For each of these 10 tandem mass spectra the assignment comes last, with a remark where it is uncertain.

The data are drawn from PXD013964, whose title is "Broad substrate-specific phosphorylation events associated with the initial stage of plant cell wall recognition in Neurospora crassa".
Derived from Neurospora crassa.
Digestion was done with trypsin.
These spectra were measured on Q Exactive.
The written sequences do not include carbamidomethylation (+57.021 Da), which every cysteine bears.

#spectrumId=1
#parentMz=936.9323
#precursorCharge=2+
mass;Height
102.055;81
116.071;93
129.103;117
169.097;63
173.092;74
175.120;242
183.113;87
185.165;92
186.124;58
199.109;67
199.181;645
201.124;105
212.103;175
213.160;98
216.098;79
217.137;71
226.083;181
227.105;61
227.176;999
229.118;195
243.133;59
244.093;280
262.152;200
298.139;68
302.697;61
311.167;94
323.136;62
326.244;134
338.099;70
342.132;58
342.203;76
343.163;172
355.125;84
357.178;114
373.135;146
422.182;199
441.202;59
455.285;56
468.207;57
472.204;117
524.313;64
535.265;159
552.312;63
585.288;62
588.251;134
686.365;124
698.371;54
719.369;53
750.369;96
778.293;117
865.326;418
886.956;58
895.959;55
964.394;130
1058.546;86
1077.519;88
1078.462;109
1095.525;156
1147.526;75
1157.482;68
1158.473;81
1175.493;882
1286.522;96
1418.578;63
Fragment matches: y1 at 175.12, y2 at 262.15, y3 at 422.18, y4 at 535.27, y5 at 778.29, y6 at 865.33, y7 at 964.39, y9 at 1175.49, y9++ at 588.25, y11 at 1418.58, b2 at 227.18, b3 at 326.24, b4 at 455.29, b6 at 698.37, y9-H2O at 1157.48, y9-NH3 at 1158.47, y10-H2O at 1286.52, a2 at 199.18, int(LV-CO) at 185.17, int(EP-CO) at 199.11, int(VE-CO) at 201.12, int(PN) at 212.10, int(LV) at 213.16, int(EN-CO) at 216.10, int(EN-H2O) at 226.08, int(EP) at 227.11, int(VE) at 229.12, int(EN) at 244.09, int(LVE) at 342.20, int(VEN) at 343.16, int(ENE-H2O) at 355.13, int(ENE) at 373.14, int(VENE) at 472.20, imm E at 102.06
Proposed sequence: ILVENEPNVSY[Phospho]ICSR, 99%

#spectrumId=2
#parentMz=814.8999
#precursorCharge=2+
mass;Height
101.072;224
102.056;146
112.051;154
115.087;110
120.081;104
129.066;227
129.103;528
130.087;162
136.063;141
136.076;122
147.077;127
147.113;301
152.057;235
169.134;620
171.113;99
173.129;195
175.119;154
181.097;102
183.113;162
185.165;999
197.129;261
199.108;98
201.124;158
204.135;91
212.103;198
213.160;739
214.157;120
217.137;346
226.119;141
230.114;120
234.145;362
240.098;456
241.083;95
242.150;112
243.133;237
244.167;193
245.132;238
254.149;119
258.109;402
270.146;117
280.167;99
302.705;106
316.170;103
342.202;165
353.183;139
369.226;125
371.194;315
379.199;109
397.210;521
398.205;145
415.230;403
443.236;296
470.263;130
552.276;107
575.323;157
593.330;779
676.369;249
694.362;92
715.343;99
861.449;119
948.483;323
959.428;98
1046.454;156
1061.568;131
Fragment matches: y1 at 147.11, y2 at 234.15, y3 at 397.21, y5 at 593.33, y8 at 959.43, y9 at 1046.45, b2 at 213.16, b3 at 342.20, b4 at 470.26, y1-H2O at 129.10, y1-NH3 at 130.09, y3-H2O at 379.20, y5-H2O at 575.32, y6-H3PO4 at 676.37, y8-H3PO4 at 861.45, y9-H3PO4 at 948.48, y10-H3PO4 at 1061.57, a2 at 185.17, int(LEQ-H2O) at 353.18, int(LEQ) at 371.19, imm Q at 101.07, imm E at 102.06, imm Y at 136.08
Proposed sequence: VLEQLSGQT[Phospho]PVYSK, 98%

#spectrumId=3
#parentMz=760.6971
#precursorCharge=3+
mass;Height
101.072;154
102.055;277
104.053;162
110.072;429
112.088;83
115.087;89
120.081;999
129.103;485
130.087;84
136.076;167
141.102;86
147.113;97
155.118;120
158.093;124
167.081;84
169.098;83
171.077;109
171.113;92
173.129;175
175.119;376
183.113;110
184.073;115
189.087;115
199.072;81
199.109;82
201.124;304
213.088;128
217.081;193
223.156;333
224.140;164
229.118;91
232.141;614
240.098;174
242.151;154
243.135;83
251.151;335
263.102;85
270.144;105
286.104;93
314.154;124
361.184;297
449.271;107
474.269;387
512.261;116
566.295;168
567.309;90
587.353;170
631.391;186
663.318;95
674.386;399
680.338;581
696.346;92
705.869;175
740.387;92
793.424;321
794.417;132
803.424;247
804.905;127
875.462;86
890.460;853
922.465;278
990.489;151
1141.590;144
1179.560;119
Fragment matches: y1 at 175.12, y2 at 232.14, y3 at 361.18, y4 at 474.27, y5 at 587.35, y6 at 674.39, y7 at 803.42, y8 at 890.46, b2 at 251.15, b5 at 566.30, b6 at 680.34, b7 at 793.42, b8 at 922.47, b9++ at 512.26, y1-NH3 at 158.09, b6-NH3 at 663.32, b11-H3PO4 at 1179.56, a2 at 223.16, int(IS-CO) at 173.13, int(IS-H2O) at 183.11, int(SE-CO) at 189.09, int(SE-H2O) at 199.07, int(IS) at 201.12, int(SE) at 217.08, int(LD) at 229.12, int(LE) at 243.14, imm E at 102.06, imm H at 110.07, imm R-NH3 at 112.09
Proposed sequence: HISLDNLETS[Phospho]SISESILEGR, 65%; or HISLDNLETSS[Phospho]ISESILEGR, 25%; or HISLDNLET[Phospho]SSISESILEGR, 10%

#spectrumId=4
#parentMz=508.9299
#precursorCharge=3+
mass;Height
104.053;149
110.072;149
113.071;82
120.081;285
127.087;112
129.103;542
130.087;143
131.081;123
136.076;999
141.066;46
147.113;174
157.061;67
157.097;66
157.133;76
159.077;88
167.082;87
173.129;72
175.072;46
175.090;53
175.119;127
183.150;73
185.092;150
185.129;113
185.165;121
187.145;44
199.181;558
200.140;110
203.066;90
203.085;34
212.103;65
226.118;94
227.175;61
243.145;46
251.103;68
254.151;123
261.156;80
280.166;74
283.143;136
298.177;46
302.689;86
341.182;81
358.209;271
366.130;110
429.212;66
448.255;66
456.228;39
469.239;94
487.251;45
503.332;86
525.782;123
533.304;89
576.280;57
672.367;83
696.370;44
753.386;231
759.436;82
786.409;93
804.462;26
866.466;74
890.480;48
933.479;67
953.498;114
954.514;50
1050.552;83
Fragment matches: y1 at 147.11, y2 at 261.16, y2++ at 131.08, y3 at 358.21, y4 at 487.25, y6 at 672.37, y7 at 786.41, y8 at 933.48, b2 at 227.18, y1-H2O at 129.10, y1-NH3 at 130.09, y2-H2O at 243.15, y3-NH3 at 341.18, y4-H2O at 469.24, a2 at 199.18, int(SD-CO) at 175.07, int(SD) at 203.07, int(PN) at 212.10, int(SDY) at 366.13, int(NGKE) at 429.21, imm F at 120.08, imm Y at 136.08
Proposed sequence: LISDYFNGKEPNK, 99%

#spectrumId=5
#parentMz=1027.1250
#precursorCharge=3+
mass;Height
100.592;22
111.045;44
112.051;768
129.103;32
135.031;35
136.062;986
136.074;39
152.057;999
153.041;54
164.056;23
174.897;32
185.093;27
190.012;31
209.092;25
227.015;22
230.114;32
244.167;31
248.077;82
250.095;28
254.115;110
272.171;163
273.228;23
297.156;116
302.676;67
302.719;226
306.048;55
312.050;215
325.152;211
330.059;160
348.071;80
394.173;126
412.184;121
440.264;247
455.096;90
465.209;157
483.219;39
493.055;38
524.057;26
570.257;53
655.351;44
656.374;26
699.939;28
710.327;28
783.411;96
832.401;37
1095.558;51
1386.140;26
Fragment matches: y2 at 272.17, y4 at 440.26, y6 at 655.35, y8 at 783.41, y11 at 1095.56, b3 at 254.12, b4 at 325.15, b5 at 412.18, b6 at 483.22, b7 at 570.26, b5-H2O at 394.17, b6-H2O at 465.21, a4 at 297.16, int(AAS) at 230.11
Proposed sequence: [Gln->pyro-Glu]-QAAASASSATTQAATPSASSSS[Phospho]PTNGASQPAPR, 45%; or [Gln->pyro-Glu]-QAAASASSATTQAATPSASSS[Phospho]SPTNGASQPAPR, 10%; or [Gln->pyro-Glu]-QAAASASSATTQAAT[Phospho]PSASSSSPTNGASQPAPR, 10%; or [Gln->pyro-Glu]-QAAASASSATTQAATPSASS[Phospho]SSPTNGASQPAPR, 5%; or something unlisted, 30%

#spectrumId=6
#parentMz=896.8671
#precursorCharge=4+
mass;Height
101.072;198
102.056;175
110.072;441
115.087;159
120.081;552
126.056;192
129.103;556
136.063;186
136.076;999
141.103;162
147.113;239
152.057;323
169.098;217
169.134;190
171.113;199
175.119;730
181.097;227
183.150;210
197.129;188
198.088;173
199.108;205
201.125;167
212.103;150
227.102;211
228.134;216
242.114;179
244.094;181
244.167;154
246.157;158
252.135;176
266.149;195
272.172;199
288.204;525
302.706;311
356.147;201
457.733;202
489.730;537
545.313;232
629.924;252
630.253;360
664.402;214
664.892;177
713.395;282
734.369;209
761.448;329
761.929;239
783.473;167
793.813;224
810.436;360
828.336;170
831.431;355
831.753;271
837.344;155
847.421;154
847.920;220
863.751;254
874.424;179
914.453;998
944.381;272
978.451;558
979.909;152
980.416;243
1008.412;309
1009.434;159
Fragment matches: y1 at 175.12, y2 at 288.20, y6 at 734.37, y8 at 978.45, y8++ at 489.73, y8-CH4SO at 914.45, y8-CH4SO++ at 457.73, b14-H3PO4++ at 793.81, b15-H3PO4++ at 837.34, b17-H3PO4++ at 944.38, b18-H3PO4++ at 979.91, b19-H3PO4++ at 1008.41, int(DAG) at 244.09, imm Q at 101.07, imm E at 102.06, imm H at 110.07, imm F at 120.08, imm Y at 136.08, b18-H3PO4++ isotope at 980.42
Proposed sequence: [Acetyl]-S[Phospho]AAHDDAQHEHTFDSVDAGASATYPM[Oxidation]QCSALR, 85%; or something unlisted, 15%

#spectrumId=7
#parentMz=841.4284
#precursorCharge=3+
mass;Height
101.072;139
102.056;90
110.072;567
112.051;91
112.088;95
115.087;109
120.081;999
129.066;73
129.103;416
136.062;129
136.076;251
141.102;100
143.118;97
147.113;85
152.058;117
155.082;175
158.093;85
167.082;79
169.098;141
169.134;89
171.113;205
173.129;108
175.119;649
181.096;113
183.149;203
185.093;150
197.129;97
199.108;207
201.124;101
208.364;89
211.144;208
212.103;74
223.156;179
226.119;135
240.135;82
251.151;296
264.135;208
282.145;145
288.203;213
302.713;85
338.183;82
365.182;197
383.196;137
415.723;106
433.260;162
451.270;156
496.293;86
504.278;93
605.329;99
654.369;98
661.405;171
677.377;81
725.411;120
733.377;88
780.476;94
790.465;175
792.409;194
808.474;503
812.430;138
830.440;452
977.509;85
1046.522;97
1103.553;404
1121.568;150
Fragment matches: y1 at 175.12, y2 at 288.20, y4 at 504.28, y5 at 605.33, y7 at 830.44, y7++ at 415.72, y8 at 977.51, b2 at 251.15, b3 at 338.18, b4 at 451.27, b6 at 661.41, b7 at 808.47, y1-NH3 at 158.09, y7-H2O at 812.43, y9-H3PO4 at 1046.52, y10-H3PO4 at 1103.55, b4-H2O at 433.26, b7-H2O at 790.47, a2 at 223.16, a7 at 780.48, int(IG-CO) at 143.12, int(IG) at 171.11, int(LS-CO) at 173.13, int(PT-H2O) at 181.10, int(LP-CO) at 183.15, int(PT) at 199.11, int(LS) at 201.12, int(LP) at 211.14, int(PQ) at 226.12, imm Q at 101.07, imm E at 102.06, imm H at 110.07, imm R-NH3 at 112.09, imm F at 120.08
Proposed sequence: HLSLPLFPTTTIGS[Phospho]FPQTSEIR, 60%; or HLSLPLFPTTT[Phospho]IGSFPQTSEIR, 20%; or HLSLPLFPTT[Phospho]TIGSFPQTSEIR, 10%; or HLSLPLFPT[Phospho]TTIGSFPQTSEIR, 10%

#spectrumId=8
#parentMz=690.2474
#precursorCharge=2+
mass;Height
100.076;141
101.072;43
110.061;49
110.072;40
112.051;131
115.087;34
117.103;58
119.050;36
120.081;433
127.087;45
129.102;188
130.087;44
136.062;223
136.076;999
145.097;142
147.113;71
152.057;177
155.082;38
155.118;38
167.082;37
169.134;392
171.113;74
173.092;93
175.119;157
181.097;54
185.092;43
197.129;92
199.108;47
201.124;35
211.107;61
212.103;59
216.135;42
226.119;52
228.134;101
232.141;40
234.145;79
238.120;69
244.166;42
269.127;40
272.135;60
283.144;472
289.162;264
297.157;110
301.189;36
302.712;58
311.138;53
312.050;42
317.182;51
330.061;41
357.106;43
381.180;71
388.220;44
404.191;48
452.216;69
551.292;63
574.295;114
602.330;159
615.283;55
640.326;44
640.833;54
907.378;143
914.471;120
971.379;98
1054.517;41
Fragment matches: y1 at 147.11, y2 at 234.15, y3 at 381.18, y4 at 452.22, y5 at 615.28, b2 at 311.14, y1-H2O at 129.10, y1-NH3 at 130.09, y2-H2O at 216.14, y3-CH4SO at 317.18, y4-CH4SO at 388.22, y9-H3PO4 at 971.38, a2 at 283.14, imm F at 120.08, imm Y at 136.08
Proposed sequence: YFDS[Phospho]GDYAM[Oxidation]SK, 99%

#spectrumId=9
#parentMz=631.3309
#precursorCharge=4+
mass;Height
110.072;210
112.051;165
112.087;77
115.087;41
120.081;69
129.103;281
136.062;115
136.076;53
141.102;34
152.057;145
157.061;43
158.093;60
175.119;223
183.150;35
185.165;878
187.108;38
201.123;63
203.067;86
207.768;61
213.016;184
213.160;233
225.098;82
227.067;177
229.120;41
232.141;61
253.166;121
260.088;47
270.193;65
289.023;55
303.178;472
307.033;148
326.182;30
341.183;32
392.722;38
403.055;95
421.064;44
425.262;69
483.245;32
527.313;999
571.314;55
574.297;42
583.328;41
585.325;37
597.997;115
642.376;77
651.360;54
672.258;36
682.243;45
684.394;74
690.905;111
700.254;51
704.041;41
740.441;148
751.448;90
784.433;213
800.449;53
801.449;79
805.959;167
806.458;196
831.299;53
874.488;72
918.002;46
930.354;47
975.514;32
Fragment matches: y1 at 175.12, y3 at 303.18, y6 at 574.30, y8 at 784.43, y8++ at 392.72, y10++ at 527.31, y13++ at 690.91, y14++ at 740.44, y15++ at 805.96, y16++ at 874.49, y16+++ at 583.33, y17++ at 918.00, y18++ at 975.51, b2 at 213.16, y1-NH3 at 158.09, a2 at 185.17, int(VS) at 187.11, int(DL-CO) at 201.12, int(SD) at 203.07, int(SH) at 225.10, int(DL) at 229.12, int(SDG) at 260.09, int(LR) at 270.19, imm H at 110.07, imm R-NH3 at 112.09, y15++ isotope at 806.46
Proposed sequence: LVSDGTDSHMVLVDLRPIGVDGAR, 99%

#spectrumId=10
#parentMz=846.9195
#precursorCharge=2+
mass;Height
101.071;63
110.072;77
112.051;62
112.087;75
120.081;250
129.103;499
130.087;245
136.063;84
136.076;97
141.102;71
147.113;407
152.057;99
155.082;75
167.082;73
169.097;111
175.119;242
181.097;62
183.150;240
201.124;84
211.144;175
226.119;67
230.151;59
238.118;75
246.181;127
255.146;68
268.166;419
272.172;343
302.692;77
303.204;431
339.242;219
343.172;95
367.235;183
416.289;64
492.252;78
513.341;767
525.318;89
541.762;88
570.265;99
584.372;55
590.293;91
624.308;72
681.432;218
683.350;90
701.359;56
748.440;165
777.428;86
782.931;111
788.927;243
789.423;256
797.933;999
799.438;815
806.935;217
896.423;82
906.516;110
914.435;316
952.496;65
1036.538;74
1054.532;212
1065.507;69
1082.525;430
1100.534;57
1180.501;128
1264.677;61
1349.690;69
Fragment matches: y1 at 147.11, y2 at 246.18, y3 at 303.20, y4 at 416.29, y5 at 513.34, y6 at 584.37, y7 at 681.43, b3 at 343.17, b7 at 701.36, b12 at 1180.50, y1-H2O at 129.10, y1-NH3 at 130.09, b6-H2O at 570.27, b7-H2O at 683.35, b10-H3PO4 at 914.44, b12-H3PO4 at 1082.53, b12-H3PO4++ at 541.76, b13-H3PO4++ at 590.29, b15-H3PO4 at 1349.69, precursor-H3PO4++ at 797.93, int(PA-CO) at 141.10, int(PA) at 169.10, int(PL-CO) at 183.15, int(SI) at 201.12, int(PL) at 211.14, int(PLG) at 268.17, int(PLGV) at 367.24, imm R-NH3 at 112.09
Proposed sequence: RGEASSISGS[Phospho]PAPLGVK, 45%; or RGEASSIS[Phospho]GSPAPLGVK, 45%